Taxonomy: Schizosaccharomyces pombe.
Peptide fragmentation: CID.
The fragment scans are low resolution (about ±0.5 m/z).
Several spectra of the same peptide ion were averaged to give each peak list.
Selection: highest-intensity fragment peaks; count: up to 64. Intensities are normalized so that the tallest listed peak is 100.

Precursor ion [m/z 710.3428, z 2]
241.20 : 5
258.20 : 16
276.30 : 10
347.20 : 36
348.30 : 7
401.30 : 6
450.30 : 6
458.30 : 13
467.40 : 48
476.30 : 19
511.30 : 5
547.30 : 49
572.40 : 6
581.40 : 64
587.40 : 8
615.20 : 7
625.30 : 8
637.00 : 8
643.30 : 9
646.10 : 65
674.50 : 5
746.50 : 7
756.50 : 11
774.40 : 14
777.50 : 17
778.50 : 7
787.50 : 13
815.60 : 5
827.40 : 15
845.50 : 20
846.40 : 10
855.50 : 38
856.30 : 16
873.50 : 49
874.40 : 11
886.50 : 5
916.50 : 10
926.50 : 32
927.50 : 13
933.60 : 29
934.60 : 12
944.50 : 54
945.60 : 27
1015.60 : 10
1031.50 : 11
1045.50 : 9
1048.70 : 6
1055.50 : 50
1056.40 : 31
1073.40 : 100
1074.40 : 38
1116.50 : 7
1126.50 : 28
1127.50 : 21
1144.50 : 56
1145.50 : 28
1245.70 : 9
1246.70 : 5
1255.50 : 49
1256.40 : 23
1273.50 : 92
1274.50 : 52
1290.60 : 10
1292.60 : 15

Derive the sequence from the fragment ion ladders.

Precursor neutral mass is 1418.671 Da (m/z 710.3428, charge state 2+).

y series | from C-terminus | start H2O + H+ (19.018):
y2 276.30: +257.28 = a gap that fits A + W, or E + K/Q, or R + T (order open)
y3 347.20: +70.90 = A
y4 476.30: +129.10 = E
y5 547.30: +71.00 = A
y7 777.50: +230.20 = a gap that fits D + D, or E + T, or M + V (order open)
y8 933.60: +156.10 = R
y9 1048.70: +115.10 = D
y11 1290.60: +241.90 = a gap that fits E + L/I, or K/Q + N (order open)
Difference between MH+ and the last y ion: 129.08 = E

We read the b series from the N-terminus, starting from a proton (1.007):
b ion 643.30: +642.29 = a gap, left open
b ion 774.40: +131.10 = M
b ion 873.50: +99.10 = V
b ion 944.50: +71.00 = A
b ion 1073.40: +128.90 = E
b ion 1144.50: +71.10 = A
b ion 1273.50: +129.00 = E
MH+ less water exceeds the last b ion by 128.17, corresponding to K/Q

Reading, N- to C-terminus: E<gap 241.90>DRMVAEAE(K/Q) (unresolved stretches are given as masses).

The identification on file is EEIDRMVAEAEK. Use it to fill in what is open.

- EI: calculated 242.127, observed 241.90
Calculated mass 1418.671 Da; observed 1418.671 Da.

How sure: secure
Identified fragments:
mz,ion
1073.40,b9
1273.50,b11
646.10,y11(2+) or y6
581.40,y10(2+)
1144.50,b10
944.50,b8
1274.50,b11 M+1
1055.50,b9-H2O
547.30,y5
873.50,b7
1255.50,b11-H2O
467.40,y8(2+)
855.50,b7-H2O
1074.40,b9 M+1
347.20,y3
926.50,b8-H2O
1056.40,b9-H2O M+1
933.60,y8
1145.50,b10 M+1
1126.50,b10-H2O
945.60,b8 M+1
1256.40,b11-H2O M+1
476.30,y4
777.50,y7
258.20,y2-H2O
774.40,b6
458.30,y4-H2O or y8-H2O(2+)
934.60,y8 M+1
756.50,b6-H2O
874.40,b7 M+1
1031.50,y9-NH3
276.30,y2
916.50,y8-NH3 or a8
1290.60,y11
643.30,b5
1045.50,a9
625.30,b5-H2O
637.00,y11-H2O(2+)
615.20,a5
1116.50,a10
778.50,y7 M+1
746.50,a6
1048.70,y9
572.40,y10-H2O(2+)
241.20,b2-H2O